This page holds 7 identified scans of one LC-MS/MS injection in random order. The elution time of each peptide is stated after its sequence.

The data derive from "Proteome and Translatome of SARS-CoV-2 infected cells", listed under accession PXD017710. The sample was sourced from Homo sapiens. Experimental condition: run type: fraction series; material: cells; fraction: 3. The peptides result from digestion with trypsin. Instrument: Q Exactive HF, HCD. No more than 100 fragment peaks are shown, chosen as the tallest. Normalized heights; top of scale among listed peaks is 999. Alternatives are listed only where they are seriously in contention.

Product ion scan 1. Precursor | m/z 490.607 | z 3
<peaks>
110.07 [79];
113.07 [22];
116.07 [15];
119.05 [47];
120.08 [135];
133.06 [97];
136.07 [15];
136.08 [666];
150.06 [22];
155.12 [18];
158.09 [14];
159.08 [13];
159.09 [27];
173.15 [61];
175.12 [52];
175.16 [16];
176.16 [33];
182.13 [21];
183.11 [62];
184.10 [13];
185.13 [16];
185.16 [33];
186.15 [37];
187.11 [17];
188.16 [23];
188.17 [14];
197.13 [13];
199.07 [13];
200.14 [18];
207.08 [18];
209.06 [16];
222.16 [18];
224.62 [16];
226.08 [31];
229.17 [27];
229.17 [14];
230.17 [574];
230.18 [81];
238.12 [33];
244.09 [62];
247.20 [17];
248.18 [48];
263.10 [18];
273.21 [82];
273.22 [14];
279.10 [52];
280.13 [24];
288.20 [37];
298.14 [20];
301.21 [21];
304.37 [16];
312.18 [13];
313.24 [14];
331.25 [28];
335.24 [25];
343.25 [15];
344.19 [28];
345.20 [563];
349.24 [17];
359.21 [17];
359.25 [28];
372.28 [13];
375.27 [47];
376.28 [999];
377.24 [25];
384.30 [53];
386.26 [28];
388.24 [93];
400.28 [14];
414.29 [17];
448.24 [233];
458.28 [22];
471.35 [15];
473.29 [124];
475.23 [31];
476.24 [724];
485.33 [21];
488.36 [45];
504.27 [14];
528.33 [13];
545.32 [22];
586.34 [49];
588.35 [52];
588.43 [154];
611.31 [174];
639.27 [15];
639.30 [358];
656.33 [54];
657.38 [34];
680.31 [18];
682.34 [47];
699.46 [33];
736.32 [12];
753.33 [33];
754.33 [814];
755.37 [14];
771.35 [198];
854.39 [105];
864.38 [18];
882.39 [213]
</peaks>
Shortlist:
1. [TMT6plex]-DMYDQVLK[TMT6plex], probability 0.95
Assigned peaks: {"136.08": "imm(Y)", "230.17": "tag ion", "244.09": "internal DQ", "279.10": "internal YD", "345.20": "b1", "359.25": "y1-NH3", "376.28": "y1", "448.24": "a2", "471.35": "y2-H2O", "476.24": "b2", "588.43": "y3", "611.31": "a3", "639.30": "b3", "699.46": "y4-NH3", "736.32": "b4-H2O", "754.33": "b4", "854.39": "a5", "864.38": "b5-H2O", "882.39": "b5"}
Elution time: 70.3 minutes

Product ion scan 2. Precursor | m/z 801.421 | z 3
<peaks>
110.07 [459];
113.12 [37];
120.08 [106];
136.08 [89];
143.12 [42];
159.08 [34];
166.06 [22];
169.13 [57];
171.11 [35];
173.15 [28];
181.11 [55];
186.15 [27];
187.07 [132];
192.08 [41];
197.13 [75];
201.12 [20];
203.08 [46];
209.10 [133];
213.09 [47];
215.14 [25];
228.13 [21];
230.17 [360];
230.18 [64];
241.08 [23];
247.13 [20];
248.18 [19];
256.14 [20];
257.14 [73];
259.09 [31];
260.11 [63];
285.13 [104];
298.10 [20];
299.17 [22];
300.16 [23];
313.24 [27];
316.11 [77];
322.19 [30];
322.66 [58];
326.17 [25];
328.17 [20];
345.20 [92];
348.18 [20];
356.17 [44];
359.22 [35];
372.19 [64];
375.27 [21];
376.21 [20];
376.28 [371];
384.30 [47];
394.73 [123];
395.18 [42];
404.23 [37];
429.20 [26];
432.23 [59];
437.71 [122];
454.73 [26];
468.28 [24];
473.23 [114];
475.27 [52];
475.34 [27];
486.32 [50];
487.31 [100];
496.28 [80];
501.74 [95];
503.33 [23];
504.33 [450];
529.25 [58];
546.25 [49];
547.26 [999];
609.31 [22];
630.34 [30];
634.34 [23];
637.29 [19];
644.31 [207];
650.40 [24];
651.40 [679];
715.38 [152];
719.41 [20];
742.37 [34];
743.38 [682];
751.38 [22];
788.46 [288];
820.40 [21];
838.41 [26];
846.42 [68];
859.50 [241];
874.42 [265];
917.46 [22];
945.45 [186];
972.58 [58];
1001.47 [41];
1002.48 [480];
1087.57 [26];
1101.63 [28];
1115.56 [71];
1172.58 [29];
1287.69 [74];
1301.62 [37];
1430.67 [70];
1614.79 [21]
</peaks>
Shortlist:
1. [TMT6plex]-DSDPVMAGIGEEIAHFQK[TMT6plex], probability 0.99
Assigned peaks: {"110.07": "imm(H)", "120.08": "imm(F)", "143.12": "internal GI-CO", "159.08": "internal GE-CO", "169.13": "internal PV-CO", "171.11": "internal GI", "181.11": "internal AH-CO", "187.07": "internal GE", "197.13": "internal PV", "203.08": "internal MA", "209.10": "internal AH", "213.09": "internal DP", "228.13": "internal GIG", "230.17": "tag ion", "241.08": "internal EE-H2O", "257.14": "internal HF-CO", "259.09": "internal EE", "260.11": "internal MAG", "285.13": "internal HF", "298.10": "internal GEE-H2O", "299.17": "internal AGIG", "300.16": "internal IGE", "316.11": "internal GEE", "322.19": "internal IAH", "328.17": "internal PVM", "345.20": "b1", "356.17": "internal AHF", "376.28": "y1", "394.73": "y4++", "404.23": "a2", "429.20": "internal IGEE", "432.23": "b2", "486.32": "y2-H2O", "487.31": "y2-NH3", "504.33": "y2", "529.25": "b3-H2O", "547.26": "b3", "644.31": "b4", "651.40": "y3", "715.38": "a5", "743.38": "b5", "788.46": "y4", "846.42": "a6", "859.50": "y5", "874.42": "b6", "917.46": "a7", "945.45": "b7", "972.58": "y6", "1002.48": "b8", "1087.57": "a9", "1101.63": "y7", "1115.56": "b9", "1172.58": "b10", "1287.69": "y9", "1301.62": "b11", "1430.67": "b12", "1614.79": "b14"}
Elution time: 117.0 minutes

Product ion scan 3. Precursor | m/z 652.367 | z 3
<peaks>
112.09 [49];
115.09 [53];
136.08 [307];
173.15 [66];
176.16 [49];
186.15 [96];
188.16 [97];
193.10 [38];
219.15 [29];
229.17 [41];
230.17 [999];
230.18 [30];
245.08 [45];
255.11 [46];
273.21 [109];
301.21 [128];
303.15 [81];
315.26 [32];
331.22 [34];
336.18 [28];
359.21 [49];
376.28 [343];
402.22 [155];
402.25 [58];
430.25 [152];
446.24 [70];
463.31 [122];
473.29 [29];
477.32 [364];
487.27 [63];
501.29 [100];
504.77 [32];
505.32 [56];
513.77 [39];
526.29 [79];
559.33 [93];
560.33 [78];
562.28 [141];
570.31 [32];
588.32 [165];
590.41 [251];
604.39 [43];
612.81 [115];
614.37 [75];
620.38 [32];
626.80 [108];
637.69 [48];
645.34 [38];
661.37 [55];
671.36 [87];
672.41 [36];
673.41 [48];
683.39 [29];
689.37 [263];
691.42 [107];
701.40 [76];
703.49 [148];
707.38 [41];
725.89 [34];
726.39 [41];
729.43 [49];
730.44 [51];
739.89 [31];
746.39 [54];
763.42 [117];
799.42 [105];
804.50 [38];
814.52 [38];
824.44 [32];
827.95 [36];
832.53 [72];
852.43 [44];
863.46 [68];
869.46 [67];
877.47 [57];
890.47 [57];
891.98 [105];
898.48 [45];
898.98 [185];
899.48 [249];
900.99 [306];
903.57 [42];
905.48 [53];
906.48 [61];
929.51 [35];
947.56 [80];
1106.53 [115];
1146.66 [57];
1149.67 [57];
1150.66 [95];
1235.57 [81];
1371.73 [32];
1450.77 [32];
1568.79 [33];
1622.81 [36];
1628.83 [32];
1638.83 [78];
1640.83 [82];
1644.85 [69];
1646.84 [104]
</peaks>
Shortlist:
1. [TMT6plex]-AEGTTYRDELLTK[TMT6plex], probability 0.99
Assigned peaks: {"112.09": "imm(R-NH3)", "136.08": "imm(Y)", "230.17": "tag ion", "273.21": "a1", "301.21": "b1", "376.28": "y1", "402.25": "a2", "430.25": "b2", "477.32": "y2", "487.27": "b3", "504.77": "b7++", "560.33": "a4", "562.28": "b8++", "570.31": "b4-H2O", "588.32": "b4", "590.41": "y3", "626.80": "b9++", "661.37": "a5", "671.36": "b5-H2O", "689.37": "b5", "703.49": "y4", "739.89": "b11++", "763.42": "y11++", "814.52": "y5-H2O", "824.44": "a6", "827.95": "y12++", "832.53": "y5", "852.43": "b6", "947.56": "y6", "1106.53": "b8-NH3", "1235.57": "b9-NH3"}
Elution time: 54.0 minutes

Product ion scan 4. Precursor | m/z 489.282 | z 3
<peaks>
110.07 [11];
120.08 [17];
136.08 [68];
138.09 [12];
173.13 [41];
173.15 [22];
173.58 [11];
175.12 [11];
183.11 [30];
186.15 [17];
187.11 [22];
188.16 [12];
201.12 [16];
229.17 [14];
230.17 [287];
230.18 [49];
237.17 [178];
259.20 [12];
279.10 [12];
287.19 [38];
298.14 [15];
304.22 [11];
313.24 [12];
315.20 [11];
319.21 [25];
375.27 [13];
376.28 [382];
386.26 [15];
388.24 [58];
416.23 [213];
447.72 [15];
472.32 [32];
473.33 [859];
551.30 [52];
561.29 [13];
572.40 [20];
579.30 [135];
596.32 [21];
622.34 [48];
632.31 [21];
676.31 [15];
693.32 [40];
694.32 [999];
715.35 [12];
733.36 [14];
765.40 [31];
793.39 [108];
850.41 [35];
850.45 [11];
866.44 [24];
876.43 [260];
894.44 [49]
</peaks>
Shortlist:
1. [TMT6plex]-GEYDVTVPK[TMT6plex], probability 0.99
Assigned peaks: {"136.08": "imm(Y)", "173.13": "internal VT-CO", "183.11": "internal VT-H2O", "201.12": "internal VT", "230.17": "tag ion", "237.17": "y2++", "259.20": "a1", "279.10": "internal YD", "287.19": "b1", "376.28": "y1", "388.24": "a2", "416.23": "b2", "473.33": "y2", "551.30": "a3", "561.29": "b3-H2O", "572.40": "y3", "579.30": "b3", "676.31": "b4-H2O", "694.32": "b4", "765.40": "a5", "793.39": "b5", "866.44": "a6", "876.43": "b6-H2O", "894.44": "b6"}
Elution time: 57.9 minutes

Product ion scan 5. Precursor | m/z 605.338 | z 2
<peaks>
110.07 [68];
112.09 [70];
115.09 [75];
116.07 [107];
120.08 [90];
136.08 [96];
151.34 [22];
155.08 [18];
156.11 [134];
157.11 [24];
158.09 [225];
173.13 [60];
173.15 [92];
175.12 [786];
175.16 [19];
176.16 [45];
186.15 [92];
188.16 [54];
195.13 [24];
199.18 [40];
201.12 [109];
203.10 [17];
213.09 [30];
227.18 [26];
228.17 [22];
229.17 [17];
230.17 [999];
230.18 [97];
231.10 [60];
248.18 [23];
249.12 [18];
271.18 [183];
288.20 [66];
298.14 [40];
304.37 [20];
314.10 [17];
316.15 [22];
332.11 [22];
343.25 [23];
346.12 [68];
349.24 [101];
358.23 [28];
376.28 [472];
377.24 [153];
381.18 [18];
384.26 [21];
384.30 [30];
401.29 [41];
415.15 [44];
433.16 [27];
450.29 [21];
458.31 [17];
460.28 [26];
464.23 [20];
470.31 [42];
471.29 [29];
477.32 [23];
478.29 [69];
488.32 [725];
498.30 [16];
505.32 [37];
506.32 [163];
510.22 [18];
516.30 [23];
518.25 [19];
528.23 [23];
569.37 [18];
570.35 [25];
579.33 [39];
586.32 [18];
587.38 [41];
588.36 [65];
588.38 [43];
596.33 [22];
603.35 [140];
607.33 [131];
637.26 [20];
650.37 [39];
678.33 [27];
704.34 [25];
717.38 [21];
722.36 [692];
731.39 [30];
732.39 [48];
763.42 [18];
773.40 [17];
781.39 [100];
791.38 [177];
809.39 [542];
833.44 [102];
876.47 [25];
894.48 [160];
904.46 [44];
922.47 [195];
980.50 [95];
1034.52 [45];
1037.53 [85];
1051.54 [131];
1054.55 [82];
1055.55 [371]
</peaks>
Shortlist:
1. [TMT6plex]-FTEDSLLR, probability 0.99
Assigned peaks: {"112.09": "imm(R-NH3)", "120.08": "imm(F)", "157.11": "y1-H2O", "158.09": "y1-NH3", "173.13": "internal SL-CO", "175.12": "y1", "199.18": "internal LL-CO", "201.12": "internal SL", "203.10": "internal TE-CO", "213.09": "internal TE-H2O", "227.18": "internal LL", "230.17": "tag ion", "231.10": "internal TE", "271.18": "y2-NH3", "288.20": "y2", "298.14": "internal DSL-H2O", "314.10": "internal EDS-H2O", "316.15": "internal DSL", "332.11": "internal EDS", "346.12": "internal TED", "349.24": "a1", "377.24": "b1", "384.26": "y3-NH3", "401.29": "y3", "433.16": "internal TEDS", "450.29": "a2", "460.28": "b2-H2O", "470.31": "y4-H2O", "471.29": "y4-NH3", "478.29": "b2", "488.32": "y4", "579.33": "a3", "586.32": "y5-NH3", "596.33": "precursor-H2O++", "603.35": "y5", "607.33": "b3", "704.34": "b4-H2O", "722.36": "b4", "732.39": "y6", "781.39": "a5", "791.38": "b5-H2O", "809.39": "b5", "833.44": "y7", "894.48": "a6", "904.46": "b6-H2O", "922.47": "b6"}
Elution time: 70.0 minutes

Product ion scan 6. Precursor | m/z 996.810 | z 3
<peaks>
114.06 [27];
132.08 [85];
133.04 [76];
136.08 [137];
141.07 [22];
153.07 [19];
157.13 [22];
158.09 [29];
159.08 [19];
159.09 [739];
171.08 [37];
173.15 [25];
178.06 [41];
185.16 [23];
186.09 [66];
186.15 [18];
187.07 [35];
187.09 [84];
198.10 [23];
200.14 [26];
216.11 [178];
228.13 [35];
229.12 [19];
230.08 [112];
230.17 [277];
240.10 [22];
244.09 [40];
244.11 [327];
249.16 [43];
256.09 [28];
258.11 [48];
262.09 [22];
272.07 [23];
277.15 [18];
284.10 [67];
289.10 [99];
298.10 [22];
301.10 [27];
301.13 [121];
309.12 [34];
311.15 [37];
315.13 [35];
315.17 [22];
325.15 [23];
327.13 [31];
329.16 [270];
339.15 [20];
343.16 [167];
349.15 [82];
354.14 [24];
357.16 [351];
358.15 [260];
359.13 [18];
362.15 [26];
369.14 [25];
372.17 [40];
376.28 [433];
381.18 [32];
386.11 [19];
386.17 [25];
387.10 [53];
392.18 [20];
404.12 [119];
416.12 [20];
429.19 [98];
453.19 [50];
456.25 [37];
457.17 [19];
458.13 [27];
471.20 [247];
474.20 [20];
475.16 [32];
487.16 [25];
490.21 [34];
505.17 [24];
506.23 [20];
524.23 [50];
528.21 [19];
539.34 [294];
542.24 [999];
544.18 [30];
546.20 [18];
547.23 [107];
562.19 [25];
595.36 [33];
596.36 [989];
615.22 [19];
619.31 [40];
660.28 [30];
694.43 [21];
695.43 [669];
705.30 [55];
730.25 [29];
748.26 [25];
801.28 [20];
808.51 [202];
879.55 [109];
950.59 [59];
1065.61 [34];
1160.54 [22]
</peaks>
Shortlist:
1. [Acetyl]-AGWNAYIDNLMADGTC[Carbamidomethyl]QDAAIVGYK[TMT6plex], probability 0.99
Assigned peaks: {"114.06": "b1", "133.04": "imm(C(cam))", "136.08": "imm(Y)", "141.07": "internal GT-H2O", "153.07": "b2-H2O", "158.09": "internal NA-CO", "159.08": "internal GT", "159.09": "imm(W)", "171.08": "b2", "186.09": "internal NA", "187.07": "internal AD", "200.14": "internal NL-CO", "216.11": "internal GW-CO", "228.13": "internal NL", "229.12": "internal ID", "230.08": "internal DN", "230.17": "tag ion", "244.09": "internal QD", "244.11": "internal GW", "249.16": "internal YI-CO", "258.11": "internal DAA", "262.09": "internal TC[Carbamidomethyl]", "277.15": "internal YI", "289.10": "internal C[Carbamidomethyl]Q", "301.13": "internal WN", "315.13": "internal QDA", "329.16": "a3", "339.15": "b3-H2O", "343.16": "internal IDN", "349.15": "internal NAY", "357.16": "b3", "358.15": "internal GWN", "372.17": "internal WNA", "376.28": "y1", "386.17": "internal QDAA", "392.18": "internal YID", "404.12": "internal C[Carbamidomethyl]QD", "429.19": "internal GWNA", "453.19": "b4-H2O", "456.25": "internal IDNL", "471.20": "b4", "474.20": "internal DNLM", "475.16": "internal C[Carbamidomethyl]QDA", "505.17": "internal TC[Carbamidomethyl]QD", "506.23": "internal YIDN", "524.23": "b5-H2O", "539.34": "y2", "542.24": "b5", "596.36": "y3", "695.43": "y4", "705.30": "b6", "808.51": "y5", "879.55": "y6", "950.59": "y7", "1065.61": "y8", "1160.54": "b10"}
Elution time: 127.6 minutes

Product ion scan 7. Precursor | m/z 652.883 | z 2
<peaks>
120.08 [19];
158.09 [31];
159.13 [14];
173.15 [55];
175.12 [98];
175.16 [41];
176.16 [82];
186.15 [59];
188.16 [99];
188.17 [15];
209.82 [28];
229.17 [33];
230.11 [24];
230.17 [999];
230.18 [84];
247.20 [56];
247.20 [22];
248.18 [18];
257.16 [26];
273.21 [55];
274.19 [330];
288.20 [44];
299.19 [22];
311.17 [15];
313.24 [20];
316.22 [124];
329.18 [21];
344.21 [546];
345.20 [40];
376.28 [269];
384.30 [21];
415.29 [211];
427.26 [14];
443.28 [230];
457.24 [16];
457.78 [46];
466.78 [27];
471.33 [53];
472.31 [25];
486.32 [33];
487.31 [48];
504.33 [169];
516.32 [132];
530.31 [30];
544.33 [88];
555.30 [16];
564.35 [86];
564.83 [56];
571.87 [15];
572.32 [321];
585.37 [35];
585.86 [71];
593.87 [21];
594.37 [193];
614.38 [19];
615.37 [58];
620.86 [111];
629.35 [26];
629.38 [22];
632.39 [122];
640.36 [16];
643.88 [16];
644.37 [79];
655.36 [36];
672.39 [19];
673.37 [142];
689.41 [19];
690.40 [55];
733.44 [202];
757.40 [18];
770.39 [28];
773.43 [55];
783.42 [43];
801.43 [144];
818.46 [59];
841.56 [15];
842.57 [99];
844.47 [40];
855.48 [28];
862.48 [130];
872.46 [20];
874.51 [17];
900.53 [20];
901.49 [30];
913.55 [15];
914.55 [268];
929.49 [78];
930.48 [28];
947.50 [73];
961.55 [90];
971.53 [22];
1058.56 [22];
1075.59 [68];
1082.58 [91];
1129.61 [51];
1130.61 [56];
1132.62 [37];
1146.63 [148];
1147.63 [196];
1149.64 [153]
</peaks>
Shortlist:
1. [TMT6plex]-NVETQQK[TMT6plex], probability 0.99
Assigned peaks: {"230.17": "tag ion", "316.22": "a1", "344.21": "b1", "376.28": "y1", "415.29": "a2", "443.28": "b2", "486.32": "y2-H2O", "487.31": "y2-NH3", "504.33": "y2", "544.33": "a3", "555.30": "b3-NH3", "572.32": "b3", "614.38": "y3-H2O", "615.37": "y3-NH3", "632.39": "y3", "643.88": "precursor-H2O++", "644.37": "precursor-NH3++", "655.36": "b4-H2O", "673.37": "b4", "733.44": "y4", "773.43": "a5", "783.42": "b5-H2O", "801.43": "b5", "844.47": "y5-H2O", "862.48": "y5", "901.49": "a6", "929.49": "b6", "961.55": "y6"}
Elution time: 15.5 minutes